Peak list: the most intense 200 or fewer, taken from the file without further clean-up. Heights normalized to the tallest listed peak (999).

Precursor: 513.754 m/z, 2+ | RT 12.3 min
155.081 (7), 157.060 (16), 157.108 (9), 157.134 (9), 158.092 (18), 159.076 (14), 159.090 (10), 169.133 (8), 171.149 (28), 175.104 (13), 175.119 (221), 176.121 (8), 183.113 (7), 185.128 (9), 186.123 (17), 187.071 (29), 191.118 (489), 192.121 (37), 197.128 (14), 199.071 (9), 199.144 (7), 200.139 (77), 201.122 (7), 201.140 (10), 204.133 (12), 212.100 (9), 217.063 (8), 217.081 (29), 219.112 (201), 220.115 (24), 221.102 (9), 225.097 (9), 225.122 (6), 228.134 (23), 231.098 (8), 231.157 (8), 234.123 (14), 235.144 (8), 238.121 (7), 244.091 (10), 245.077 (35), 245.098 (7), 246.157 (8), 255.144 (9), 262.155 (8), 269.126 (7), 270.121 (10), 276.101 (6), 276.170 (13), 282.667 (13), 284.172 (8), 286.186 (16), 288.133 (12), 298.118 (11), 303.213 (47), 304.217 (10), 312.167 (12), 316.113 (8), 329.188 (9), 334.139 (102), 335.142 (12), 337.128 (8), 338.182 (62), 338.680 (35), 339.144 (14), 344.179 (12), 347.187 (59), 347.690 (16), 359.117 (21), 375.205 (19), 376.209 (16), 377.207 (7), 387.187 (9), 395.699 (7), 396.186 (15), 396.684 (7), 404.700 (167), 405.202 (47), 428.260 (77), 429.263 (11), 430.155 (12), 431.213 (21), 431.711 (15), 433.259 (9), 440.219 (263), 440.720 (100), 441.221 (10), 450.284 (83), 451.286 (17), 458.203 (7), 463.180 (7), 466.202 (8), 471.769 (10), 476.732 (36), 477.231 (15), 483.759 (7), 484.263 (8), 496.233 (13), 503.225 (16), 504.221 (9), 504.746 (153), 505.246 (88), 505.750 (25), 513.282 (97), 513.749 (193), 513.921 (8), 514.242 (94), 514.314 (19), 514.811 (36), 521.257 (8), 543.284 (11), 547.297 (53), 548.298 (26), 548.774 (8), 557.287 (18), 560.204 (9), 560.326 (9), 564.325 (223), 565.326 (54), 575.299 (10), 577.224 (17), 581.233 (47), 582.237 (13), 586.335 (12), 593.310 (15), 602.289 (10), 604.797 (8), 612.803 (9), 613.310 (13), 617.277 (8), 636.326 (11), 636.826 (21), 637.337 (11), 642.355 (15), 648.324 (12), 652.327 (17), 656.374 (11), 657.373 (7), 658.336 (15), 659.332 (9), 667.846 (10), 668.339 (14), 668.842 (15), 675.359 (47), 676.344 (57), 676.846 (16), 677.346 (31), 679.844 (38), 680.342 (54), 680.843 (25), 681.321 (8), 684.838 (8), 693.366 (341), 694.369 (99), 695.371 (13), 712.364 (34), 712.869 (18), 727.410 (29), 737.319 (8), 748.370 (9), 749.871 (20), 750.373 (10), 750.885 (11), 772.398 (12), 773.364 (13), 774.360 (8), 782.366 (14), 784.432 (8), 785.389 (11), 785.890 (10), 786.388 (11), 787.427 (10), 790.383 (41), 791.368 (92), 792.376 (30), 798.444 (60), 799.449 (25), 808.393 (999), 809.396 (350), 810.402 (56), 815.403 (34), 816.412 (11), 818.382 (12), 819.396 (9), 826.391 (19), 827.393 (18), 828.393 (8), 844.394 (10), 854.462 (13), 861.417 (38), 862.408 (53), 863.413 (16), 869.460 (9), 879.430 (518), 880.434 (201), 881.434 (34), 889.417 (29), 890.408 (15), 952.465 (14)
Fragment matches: 175.119 (y1 +R), 303.213 (y2 +K), 450.284 (y3 +F), 564.325 (y4 +N), 282.667 (y4++), 693.366 (y5 +E), 347.187 (y5++), 808.393 (y6 +D), 404.700 (y6++), 879.430 (y7 +A), 440.219 (y7++), 219.112 (b2 +FA), 334.139 (b3 +D), 463.180 (b4 +E), 577.224 (b5 +N), 157.108 (y1-H2O), 158.092 (y1-NH3), 286.186 (y2-NH3), 433.259 (y3-NH3), 547.297 (y4-NH3), 675.359 (y5-H2O), 676.344 (y5-NH3), 338.182 (y5-H2O++), 790.383 (y6-H2O), 791.368 (y6-NH3), 395.699 (y6-H2O++), 396.186 (y6-NH3++), 861.417 (y7-H2O), 862.408 (y7-NH3), 431.213 (y7-H2O++), 191.118 (a2), 504.746 (p-H2O++), 159.076 (internal AD-CO), 187.071 (internal AD), 217.081 (internal DE-CO), 244.091 (internal EN), 245.077 (internal DE), 276.170 (internal FK), 316.113 (internal ADE), 359.117 (internal DEN), 430.155 (internal ADEN), 176.121 (y1 isotope), 192.121 (a2 isotope), 220.115 (b2 isotope), 304.217 (y2 isotope), 335.142 (b3 isotope), 338.680 (y5-H2O++ isotope), 347.690 (y5++ isotope), 396.684 (y6-NH3++ isotope), 405.202 (y6++ isotope), 431.711 (y7-H2O++ isotope), 440.720 (y7++ isotope), 441.221 (y7++ 2nd isotope), 451.286 (y3 isotope), 505.246 (p-H2O++ isotope), 505.750 (p-H2O++ 2nd isotope), 548.298 (y4-NH3 isotope), 565.326 (y4 isotope), 677.346 (y5-NH3 isotope), 694.369 (y5 isotope), 695.371 (y5 2nd isotope), 792.376 (y6-NH3 isotope), 809.396 (y6 isotope), 810.402 (y6 2nd isotope), 863.413 (y7-NH3 isotope), 880.434 (y7 isotope), 881.434 (y7 2nd isotope)
Likeliest peptide: FADENFKR - confident
Molecular formula: C46H67N13O14
Explained intensity: 72%
Residues whose order the peaks leave open: none

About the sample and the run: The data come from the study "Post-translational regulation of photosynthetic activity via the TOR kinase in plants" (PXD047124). Derived from Nicotiana benthamiana. The sample: material: leaf; treatment: vehicle (DMSO). The sample was digested using trypsin. Fragmentation was carried out by HCD, with Q Exactive as the instrument.